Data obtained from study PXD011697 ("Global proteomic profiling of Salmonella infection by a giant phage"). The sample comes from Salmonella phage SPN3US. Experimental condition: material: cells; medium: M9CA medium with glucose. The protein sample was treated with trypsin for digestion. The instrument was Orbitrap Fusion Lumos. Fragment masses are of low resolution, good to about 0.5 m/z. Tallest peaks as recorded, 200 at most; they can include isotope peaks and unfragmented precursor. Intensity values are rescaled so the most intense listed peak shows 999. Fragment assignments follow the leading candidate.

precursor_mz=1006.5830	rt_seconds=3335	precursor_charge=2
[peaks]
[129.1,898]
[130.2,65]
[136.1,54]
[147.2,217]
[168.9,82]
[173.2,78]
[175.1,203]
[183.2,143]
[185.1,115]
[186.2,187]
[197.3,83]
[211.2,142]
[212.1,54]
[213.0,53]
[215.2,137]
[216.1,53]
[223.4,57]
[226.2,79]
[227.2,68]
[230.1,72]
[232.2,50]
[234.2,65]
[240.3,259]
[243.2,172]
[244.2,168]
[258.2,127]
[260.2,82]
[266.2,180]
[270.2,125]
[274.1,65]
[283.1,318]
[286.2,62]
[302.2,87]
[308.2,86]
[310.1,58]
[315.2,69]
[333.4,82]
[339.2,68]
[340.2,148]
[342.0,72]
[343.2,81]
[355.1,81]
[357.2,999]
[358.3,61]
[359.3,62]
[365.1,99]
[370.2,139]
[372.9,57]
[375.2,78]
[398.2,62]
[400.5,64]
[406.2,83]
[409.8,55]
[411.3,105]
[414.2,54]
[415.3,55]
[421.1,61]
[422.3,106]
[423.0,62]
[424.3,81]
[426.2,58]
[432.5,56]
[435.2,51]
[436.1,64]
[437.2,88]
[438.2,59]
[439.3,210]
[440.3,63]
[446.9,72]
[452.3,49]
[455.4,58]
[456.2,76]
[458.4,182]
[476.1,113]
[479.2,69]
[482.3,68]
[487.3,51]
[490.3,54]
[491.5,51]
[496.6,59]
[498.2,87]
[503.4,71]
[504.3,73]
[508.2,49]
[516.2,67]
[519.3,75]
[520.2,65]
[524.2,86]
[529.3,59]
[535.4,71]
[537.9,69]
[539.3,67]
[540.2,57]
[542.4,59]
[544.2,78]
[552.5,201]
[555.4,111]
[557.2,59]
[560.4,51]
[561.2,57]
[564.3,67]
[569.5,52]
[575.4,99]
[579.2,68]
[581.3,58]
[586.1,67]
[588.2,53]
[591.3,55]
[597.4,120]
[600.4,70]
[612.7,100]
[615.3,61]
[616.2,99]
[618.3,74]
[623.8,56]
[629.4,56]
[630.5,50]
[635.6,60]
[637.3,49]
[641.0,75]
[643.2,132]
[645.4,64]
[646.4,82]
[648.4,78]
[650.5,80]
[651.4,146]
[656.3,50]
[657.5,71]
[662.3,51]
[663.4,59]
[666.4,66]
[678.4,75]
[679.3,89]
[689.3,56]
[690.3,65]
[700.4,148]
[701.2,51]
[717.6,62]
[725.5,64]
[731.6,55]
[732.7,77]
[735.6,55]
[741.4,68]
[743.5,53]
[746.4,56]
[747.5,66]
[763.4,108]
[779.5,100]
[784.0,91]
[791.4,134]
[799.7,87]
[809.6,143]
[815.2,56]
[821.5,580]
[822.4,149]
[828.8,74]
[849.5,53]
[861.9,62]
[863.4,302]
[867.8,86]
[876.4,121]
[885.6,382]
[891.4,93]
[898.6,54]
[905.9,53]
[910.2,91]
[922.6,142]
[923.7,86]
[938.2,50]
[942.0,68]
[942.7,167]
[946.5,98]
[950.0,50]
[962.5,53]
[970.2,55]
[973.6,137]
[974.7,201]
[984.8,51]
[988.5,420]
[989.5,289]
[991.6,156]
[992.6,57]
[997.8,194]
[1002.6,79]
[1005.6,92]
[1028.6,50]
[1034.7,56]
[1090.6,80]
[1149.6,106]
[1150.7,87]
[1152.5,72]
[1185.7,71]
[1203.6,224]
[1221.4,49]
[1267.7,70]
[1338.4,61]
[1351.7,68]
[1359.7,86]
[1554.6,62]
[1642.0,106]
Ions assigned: 147.2 -> y1 +K; 260.2 -> y2 +L; 357.2 -> y3 +P; 458.4 -> y4 +T; 700.4 -> y7 +GGQ; 863.4 -> y8 +Y; 991.6 -> y9 +Q; 1090.6 -> y10 +V; 1203.6 -> y11 +I; 1359.7 -> y13 +GV; 1642.0 -> y15 +PK(cam); 821.5 -> y15(2+); 885.6 -> y16(2+) +K; 243.2 -> b2 +IE; 809.6 -> b7; 922.6 -> b8 +I; 129.1 -> y1-H2O; 339.2 -> y3-H2O; 340.2 -> y3-NH3; 1185.7 -> y11-H2O; 215.2 -> a2; 343.2 -> a3; 997.8 -> parent-H2O(2+); 136.1 -> imm Y; 358.3 -> y3 isotope; 701.2 -> y7 isotope; 923.7 -> b8 isotope; 992.6 -> y9 isotope
Suggested sequence: IEKPK(cam)GVIVQYGGQTPLK
Probability correct: 0.70